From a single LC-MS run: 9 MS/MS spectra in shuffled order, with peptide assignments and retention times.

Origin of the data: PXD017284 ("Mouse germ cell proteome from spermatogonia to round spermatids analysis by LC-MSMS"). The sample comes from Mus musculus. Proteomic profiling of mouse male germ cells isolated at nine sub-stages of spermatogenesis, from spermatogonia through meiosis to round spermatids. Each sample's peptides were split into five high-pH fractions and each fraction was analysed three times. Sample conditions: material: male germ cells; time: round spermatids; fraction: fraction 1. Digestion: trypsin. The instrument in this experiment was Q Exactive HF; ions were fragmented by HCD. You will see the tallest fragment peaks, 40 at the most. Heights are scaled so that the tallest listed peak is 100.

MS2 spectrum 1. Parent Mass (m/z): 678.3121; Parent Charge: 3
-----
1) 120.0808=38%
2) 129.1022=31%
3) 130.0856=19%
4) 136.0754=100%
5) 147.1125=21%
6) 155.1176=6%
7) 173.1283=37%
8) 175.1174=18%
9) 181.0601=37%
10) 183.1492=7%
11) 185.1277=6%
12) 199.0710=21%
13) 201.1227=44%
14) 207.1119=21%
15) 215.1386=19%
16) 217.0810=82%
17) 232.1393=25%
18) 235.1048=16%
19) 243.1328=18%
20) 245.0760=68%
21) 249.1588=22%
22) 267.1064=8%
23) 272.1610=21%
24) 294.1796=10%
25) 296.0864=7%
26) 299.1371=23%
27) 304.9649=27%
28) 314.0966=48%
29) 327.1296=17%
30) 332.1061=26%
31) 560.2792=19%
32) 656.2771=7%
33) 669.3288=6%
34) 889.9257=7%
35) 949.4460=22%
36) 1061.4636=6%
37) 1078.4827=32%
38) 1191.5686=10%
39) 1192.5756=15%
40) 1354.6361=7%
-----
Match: DESLAYYIENQFHEFK
Reliability: 0.99
Identified fragments:
- 120.08: F immonium
- 129.10: y1-H2O
- 130.09: y1-NH3
- 136.08: Y immonium
- 147.11: y1
- 173.13: internal-SL-CO
- 185.13: internal-LA
- 201.12: internal-SL
- 207.11: internal-AY-CO
- 215.14: internal-IE-CO
- 217.08: a2
- 235.10: internal-AY
- 243.13: internal-IE
- 245.08: b2
- 267.11: internal-HE
- 272.16: internal-SLA
- 294.18: y2
- 299.14: internal-YY-CO
- 314.10: b3-H2O
- 327.13: internal-YY
- 332.11: b3
- 560.28: y4
- 949.45: y7
- 1061.46: y8-NH3
- 1078.48: y8
- 1191.57: y9
- 1192.58: y9 M+1
- 1354.64: y10
Eluted at 82.1 min

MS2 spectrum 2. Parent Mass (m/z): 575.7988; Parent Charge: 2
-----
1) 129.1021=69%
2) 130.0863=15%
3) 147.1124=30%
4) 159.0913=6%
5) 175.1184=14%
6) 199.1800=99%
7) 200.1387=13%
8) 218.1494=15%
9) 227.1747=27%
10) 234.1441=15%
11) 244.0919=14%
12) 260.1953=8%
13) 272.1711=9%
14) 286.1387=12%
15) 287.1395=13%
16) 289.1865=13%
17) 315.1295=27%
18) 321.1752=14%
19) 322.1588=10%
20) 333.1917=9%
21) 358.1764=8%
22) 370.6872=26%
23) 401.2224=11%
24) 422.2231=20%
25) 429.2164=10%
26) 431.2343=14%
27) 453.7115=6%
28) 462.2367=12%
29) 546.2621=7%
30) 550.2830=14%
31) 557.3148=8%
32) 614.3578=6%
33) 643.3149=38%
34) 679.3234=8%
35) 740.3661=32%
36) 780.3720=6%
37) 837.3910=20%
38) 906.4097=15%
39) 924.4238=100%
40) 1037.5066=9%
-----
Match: LLSGTEQTSSK
Reliability: 0.99
Identified fragments:
- 129.10: y1-H2O
- 130.09: y1-NH3
- 147.11: y1
- 199.18: a2
- 227.17: b2
- 234.14: y2
- 321.18: y3
- 422.22: y4
- 453.71: y9-H2O++
- 550.28: y5
- 679.32: y6
- 780.37: y7
- 837.39: y8
- 906.41: y9-H2O
- 924.42: y9
- 1037.51: y10
Eluted at 16.6 min

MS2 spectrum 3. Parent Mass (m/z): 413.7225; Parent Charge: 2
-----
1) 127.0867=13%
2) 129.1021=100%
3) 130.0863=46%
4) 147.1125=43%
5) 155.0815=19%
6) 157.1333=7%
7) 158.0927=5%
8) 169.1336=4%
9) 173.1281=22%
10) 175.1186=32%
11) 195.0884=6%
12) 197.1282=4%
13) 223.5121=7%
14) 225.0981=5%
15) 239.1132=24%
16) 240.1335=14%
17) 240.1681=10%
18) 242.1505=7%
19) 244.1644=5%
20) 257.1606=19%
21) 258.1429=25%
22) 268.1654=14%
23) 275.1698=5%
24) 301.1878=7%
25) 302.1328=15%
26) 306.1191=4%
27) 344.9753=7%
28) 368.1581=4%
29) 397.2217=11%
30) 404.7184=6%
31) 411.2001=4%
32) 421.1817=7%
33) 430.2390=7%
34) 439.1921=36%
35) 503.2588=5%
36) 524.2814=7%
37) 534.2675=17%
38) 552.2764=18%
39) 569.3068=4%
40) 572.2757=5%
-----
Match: HTEALQK
Reliability: 0.98
Identified fragments:
- 129.10: y1-H2O
- 130.09: y1-NH3
- 147.11: y1
- 239.11: b2
- 257.16: y2-H2O
- 258.14: y2-NH3
- 275.17: y2
- 302.13: internal-TEA
- 368.16: b3
- 404.72: precursor-H2O++
- 411.20: a4
- 421.18: b4-H2O
- 439.19: b4
- 524.28: a5
- 534.27: b5-H2O
- 552.28: b5
Eluted at 11.5 min

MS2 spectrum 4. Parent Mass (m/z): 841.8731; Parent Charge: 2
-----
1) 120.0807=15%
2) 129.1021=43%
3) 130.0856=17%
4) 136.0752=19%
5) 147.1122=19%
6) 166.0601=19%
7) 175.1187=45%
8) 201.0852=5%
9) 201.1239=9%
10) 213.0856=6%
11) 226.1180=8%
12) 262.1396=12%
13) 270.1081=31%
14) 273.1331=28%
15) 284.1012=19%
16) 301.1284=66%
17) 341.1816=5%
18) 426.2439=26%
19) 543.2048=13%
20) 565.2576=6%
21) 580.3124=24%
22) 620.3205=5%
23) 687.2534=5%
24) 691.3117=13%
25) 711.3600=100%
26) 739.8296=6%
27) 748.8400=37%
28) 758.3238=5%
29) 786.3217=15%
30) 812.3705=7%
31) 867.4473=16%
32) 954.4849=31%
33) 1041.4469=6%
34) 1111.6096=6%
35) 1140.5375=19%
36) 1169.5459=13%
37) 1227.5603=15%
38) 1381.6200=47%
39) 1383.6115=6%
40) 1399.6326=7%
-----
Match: GEPGDSGESGVPGMPGPR
Reliability: 0.99
Identified fragments:
- 175.12: y1
- 270.11: internal-PGD
- 341.18: internal-SGVP
- 426.24: y4
- 543.20: b6
- 691.31: y15-H2O++
- 711.36: y7
- 739.83: y16-H2O++
- 748.84: y16++
- 867.45: y9
- 954.48: y10
- 1140.54: y12
- 1227.56: y13
- 1381.62: y15-H2O
- 1399.63: y15
Eluted at 39.6 min

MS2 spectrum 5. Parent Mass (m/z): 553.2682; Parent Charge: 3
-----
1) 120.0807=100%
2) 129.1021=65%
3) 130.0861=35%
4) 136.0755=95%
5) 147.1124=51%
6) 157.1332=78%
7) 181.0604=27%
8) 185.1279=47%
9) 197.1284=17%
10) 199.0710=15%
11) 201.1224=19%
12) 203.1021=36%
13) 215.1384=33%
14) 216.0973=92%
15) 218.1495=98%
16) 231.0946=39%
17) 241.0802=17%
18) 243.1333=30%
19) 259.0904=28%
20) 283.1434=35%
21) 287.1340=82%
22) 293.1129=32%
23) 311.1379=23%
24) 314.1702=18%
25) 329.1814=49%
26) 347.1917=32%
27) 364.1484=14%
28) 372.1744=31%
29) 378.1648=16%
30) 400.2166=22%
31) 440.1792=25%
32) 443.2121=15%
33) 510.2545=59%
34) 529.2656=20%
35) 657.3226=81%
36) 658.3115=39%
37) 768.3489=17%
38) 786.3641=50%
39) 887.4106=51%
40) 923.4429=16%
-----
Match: SQALEELTEFYEAK
Reliability: 0.99
Identified fragments:
- 120.08: F immonium
- 129.10: y1-H2O
- 130.09: y1-NH3
- 136.08: Y immonium
- 147.11: y1
- 157.13: internal-AL-CO
- 185.13: internal-AL
- 197.13: internal-LT-H2O
- 199.07: b2-NH3
- 201.12: y2-NH3
- 203.10: internal-TE-CO
- 215.14: internal-LT
- 216.10: b2
- 218.15: y2
- 231.09: internal-TE
- 241.08: internal-EE-H2O
- 243.13: internal-LE
- 259.09: internal-EE
- 283.14: internal-FY-CO
- 287.13: b3
- 293.11: internal-YE
- 311.14: internal-FY
- 314.17: internal-ALE
- 329.18: y3-H2O
- 347.19: y3
- 364.15: internal-YEA
- 372.17: internal-LEE
- 378.16: internal-TEF
- 400.22: b4
- 440.18: internal-EFY
- 443.21: internal-ALEE
- 510.25: y4
- 529.27: b5
- 657.32: y5
- 768.35: y6-H2O
- 786.36: y6
- 887.41: y7
Eluted at 77.1 min

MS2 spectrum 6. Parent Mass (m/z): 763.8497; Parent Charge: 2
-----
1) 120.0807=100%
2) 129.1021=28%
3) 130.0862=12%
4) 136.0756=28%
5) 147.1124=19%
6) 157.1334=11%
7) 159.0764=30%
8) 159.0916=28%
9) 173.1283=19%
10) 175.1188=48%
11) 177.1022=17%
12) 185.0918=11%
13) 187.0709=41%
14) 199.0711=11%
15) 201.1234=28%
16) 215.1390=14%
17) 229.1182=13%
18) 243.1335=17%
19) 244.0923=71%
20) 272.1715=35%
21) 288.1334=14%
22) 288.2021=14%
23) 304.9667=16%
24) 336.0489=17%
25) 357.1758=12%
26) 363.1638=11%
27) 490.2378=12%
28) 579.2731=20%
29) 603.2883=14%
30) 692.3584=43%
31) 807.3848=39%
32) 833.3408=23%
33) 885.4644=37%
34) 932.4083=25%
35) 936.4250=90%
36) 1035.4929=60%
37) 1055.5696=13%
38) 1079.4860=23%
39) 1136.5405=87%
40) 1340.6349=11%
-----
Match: DAGFTVEDIC(cam)MLR
Reliability: 0.99
Identified fragments:
- 120.08: F immonium
- 159.08: a2
- 173.13: internal-TV-CO
- 175.12: y1
- 187.07: b2
- 201.12: internal-TV
- 229.12: internal-VE
- 244.09: b3
- 288.20: y2
- 579.27: y4
- 692.36: y5
- 807.38: y6
- 936.43: y7
- 1035.49: y8
- 1136.54: y9
- 1340.63: y11
Eluted at 77.4 min

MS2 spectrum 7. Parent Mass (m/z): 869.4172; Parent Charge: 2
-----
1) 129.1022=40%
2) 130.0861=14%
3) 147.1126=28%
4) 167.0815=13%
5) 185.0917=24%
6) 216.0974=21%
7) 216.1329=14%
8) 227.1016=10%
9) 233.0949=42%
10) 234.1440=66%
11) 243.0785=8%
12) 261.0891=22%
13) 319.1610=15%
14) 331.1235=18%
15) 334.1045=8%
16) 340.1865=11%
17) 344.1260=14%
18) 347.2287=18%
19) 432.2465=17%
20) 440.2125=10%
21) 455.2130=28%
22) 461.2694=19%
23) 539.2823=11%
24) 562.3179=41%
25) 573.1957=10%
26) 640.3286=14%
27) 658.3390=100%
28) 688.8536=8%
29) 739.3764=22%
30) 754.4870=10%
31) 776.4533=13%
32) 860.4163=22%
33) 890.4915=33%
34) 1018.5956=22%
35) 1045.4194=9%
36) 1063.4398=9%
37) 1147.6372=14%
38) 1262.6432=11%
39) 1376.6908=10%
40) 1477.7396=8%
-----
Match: EMTNDEKNTITNLSK
Reliability: 0.99
Identified fragments:
- 129.10: y1-H2O
- 130.09: y1-NH3
- 147.11: y1
- 216.10: internal-TN
- 216.13: y2-H2O
- 233.09: a2
- 234.14: y2
- 243.08: b2-H2O
- 261.09: b2
- 331.12: internal-TND
- 344.13: b3-H2O
- 347.23: y3
- 461.27: y4
- 562.32: y5
- 573.20: b5-H2O
- 688.85: y12++
- 739.38: y13++
- 776.45: y7
- 860.42: precursor-H2O++
- 890.49: y8
- 1018.60: y9
- 1045.42: b9-H2O
- 1063.44: b9
- 1147.64: y10
- 1262.64: y11
- 1376.69: y12
- 1477.74: y13
Eluted at 34.7 min

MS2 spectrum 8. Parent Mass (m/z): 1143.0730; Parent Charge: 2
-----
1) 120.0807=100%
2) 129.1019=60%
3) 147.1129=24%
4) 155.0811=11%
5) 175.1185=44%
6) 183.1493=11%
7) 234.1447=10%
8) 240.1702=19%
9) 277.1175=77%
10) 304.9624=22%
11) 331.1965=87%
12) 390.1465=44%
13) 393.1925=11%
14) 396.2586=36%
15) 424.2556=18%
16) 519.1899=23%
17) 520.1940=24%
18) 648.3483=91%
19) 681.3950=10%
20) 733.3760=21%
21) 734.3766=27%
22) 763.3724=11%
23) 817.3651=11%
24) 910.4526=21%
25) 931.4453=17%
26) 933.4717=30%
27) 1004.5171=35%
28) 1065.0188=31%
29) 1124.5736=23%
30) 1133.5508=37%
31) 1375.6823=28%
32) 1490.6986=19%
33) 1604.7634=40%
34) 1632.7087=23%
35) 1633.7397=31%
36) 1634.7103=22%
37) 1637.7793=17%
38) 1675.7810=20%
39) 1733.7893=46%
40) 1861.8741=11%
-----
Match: GVGPIKENDEIEAGIDGVVSMR
Reliability: 0.99
Identified fragments:
- 129.10: a2
- 155.08: internal-GP
- 175.12: y1
- 393.19: y3
- 396.26: a5
- 424.26: b5
- 648.35: y6
- 681.40: b7
- 763.37: y7
- 910.45: b9
- 931.45: y17++
- 933.47: y9
- 1004.52: y10
- 1065.02: y20++
- 1133.55: y11
- 1375.68: y13
- 1490.70: y14
- 1604.76: y15
- 1637.78: b16
- 1733.79: y16
- 1861.87: y17
Eluted at 73.8 min

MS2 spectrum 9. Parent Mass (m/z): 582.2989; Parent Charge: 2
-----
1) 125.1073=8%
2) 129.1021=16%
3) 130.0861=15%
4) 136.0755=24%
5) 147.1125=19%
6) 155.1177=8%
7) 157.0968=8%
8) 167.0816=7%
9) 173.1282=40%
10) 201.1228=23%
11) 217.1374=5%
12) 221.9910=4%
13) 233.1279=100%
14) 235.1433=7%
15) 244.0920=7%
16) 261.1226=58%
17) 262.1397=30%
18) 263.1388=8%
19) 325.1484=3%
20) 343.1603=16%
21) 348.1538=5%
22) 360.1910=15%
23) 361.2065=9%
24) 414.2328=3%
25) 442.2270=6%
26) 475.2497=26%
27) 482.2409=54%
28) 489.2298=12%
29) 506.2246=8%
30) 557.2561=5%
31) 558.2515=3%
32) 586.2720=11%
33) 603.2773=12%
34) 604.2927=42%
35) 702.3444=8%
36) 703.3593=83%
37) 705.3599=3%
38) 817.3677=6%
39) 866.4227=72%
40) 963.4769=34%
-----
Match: LSPYVENVDK
Reliability: 0.99
Identified fragments:
- 129.10: y1-H2O
- 130.09: y1-NH3
- 136.08: Y immonium
- 147.11: y1
- 173.13: a2
- 201.12: b2
- 233.13: internal-PY-CO
- 235.14: internal-YV-CO
- 244.09: internal-EN
- 261.12: internal-PY
- 262.14: y2
- 263.14: internal-YV
- 325.15: internal-VEN-H2O
- 343.16: internal-VEN
- 348.15: internal-SPY
- 360.19: internal-PYV
- 361.21: y3
- 442.23: internal-VENV
- 475.25: y4
- 482.24: y8++
- 489.23: internal-PYVE
- 506.22: internal-YVEN
- 603.28: internal-PYVEN
- 604.29: y5
- 702.34: internal-PYVENV
- 703.36: y6
- 866.42: y7
- 963.48: y8
Eluted at 35.3 min